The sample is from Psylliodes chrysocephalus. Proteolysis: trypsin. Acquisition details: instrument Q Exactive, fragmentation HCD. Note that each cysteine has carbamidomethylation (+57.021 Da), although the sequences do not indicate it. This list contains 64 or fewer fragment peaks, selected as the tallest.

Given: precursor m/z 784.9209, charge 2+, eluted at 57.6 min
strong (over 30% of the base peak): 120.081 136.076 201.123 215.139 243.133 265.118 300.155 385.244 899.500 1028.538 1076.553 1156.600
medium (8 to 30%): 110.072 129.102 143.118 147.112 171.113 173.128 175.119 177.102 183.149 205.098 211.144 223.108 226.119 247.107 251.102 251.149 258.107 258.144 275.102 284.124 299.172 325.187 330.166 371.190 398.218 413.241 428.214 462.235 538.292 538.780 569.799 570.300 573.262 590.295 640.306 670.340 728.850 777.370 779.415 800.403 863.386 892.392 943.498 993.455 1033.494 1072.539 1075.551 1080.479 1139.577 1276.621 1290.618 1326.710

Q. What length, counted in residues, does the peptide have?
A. It contains 13 residues.

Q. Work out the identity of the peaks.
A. y1 = 147.112, y3 = 462.235, y4 = 590.295, y7 = 899.500, y8 = 1028.538, y9 = 1156.600, y11 = 1326.710, b2 = 243.133, b3 = 300.155, b4 = 413.241, b6 = 670.340, y1-H2O = 129.102, y2-H2O = 258.144, y4-NH3 = 573.262, y9-NH3 = 1139.577, y9-H2O^2 = 569.799, a2 = 215.139, a4 = 385.244, GIQ internal = 299.172, PVQ internal = 325.187, IQE internal = 371.190, EGIQ internal = 428.214, PVQWE internal = 640.306, y9-H2O^2 iso1 = 570.300

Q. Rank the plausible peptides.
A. IEGIQELPVQWEK - near certain, 99%

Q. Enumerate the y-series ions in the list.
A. y1, y3, y4, y7, y8, y9 and y11.